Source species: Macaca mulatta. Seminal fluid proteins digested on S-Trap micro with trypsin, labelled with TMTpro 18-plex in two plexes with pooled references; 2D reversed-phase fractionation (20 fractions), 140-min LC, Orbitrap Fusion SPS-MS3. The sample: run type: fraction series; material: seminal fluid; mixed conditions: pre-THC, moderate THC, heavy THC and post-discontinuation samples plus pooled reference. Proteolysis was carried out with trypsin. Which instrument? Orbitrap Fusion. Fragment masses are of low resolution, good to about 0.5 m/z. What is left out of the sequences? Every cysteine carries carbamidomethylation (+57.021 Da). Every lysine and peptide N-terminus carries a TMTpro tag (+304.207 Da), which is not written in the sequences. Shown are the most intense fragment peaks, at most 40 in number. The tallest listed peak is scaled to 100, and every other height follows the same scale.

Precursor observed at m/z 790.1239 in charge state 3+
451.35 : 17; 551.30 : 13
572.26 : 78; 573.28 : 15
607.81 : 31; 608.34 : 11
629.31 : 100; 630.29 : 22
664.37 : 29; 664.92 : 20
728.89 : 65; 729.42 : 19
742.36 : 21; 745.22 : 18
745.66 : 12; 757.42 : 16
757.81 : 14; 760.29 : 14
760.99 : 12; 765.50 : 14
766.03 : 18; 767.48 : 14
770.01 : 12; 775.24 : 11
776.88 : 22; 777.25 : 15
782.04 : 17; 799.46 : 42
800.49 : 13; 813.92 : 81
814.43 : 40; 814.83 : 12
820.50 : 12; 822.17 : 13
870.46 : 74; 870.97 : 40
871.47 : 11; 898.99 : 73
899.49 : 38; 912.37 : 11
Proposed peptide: LLDVNNQLLELGIGPGAATR [90%]
Molecular formula: C98[13C]7H179N27[15N]2O32
Calculated monoisotopic mass: 2367.3446 Da
Share of listed intensity explained: 53%
Protein: Agrin (AGRN, A0A1D5QLN8)
Protein positions: 1521-1540
What each peak is:
y7 629.31
b12++ 813.92
y6 572.26
b13++ 870.46
b14++ 898.99
b10++ 728.89
y9 799.46
y7 13C 630.29
y8 742.36
y6 13C 573.28
y9 13C 800.49